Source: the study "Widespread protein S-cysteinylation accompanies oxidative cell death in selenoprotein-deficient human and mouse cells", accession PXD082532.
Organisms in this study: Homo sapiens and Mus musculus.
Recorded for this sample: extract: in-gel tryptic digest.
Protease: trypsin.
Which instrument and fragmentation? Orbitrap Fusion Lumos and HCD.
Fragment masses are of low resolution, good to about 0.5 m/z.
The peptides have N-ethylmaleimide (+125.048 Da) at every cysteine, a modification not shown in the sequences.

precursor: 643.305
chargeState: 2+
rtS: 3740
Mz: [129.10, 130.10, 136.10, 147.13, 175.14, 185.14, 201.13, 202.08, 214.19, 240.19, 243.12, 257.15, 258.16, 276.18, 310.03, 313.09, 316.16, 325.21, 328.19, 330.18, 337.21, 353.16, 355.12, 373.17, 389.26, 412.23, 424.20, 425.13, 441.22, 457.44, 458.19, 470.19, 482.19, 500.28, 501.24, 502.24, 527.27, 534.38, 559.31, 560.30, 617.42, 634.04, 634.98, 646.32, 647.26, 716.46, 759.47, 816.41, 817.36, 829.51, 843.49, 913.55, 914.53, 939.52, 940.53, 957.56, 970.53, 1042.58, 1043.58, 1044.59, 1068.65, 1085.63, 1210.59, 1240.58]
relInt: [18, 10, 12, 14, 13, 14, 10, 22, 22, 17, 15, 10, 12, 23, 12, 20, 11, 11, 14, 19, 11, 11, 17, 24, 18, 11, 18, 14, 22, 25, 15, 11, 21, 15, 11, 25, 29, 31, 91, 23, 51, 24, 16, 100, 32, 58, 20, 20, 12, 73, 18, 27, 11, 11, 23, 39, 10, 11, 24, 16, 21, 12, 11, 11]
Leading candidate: CSGPGLSPGMVR, secure
Modified residues: only the fixed ones
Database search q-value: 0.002
Order not shown by the fragments: C1-S2, P8-V11
Fragment annotation:
m/z 646.32: y6
m/z 559.31: y5
m/z 647.26: y6 13C
m/z 527.27: b5
m/z 913.55: y9
m/z 457.44: y9^2
m/z 373.17: b3
m/z 560.30: y5 13C
m/z 759.47: y7
m/z 816.41: y8
m/z 355.12: b3-18
m/z 175.14: y1
m/z 817.36: y8 13C
m/z 914.53: y9 13C
m/z 470.19: b4
m/z 316.16: b2
m/z 201.13: a1
m/z 970.53: y10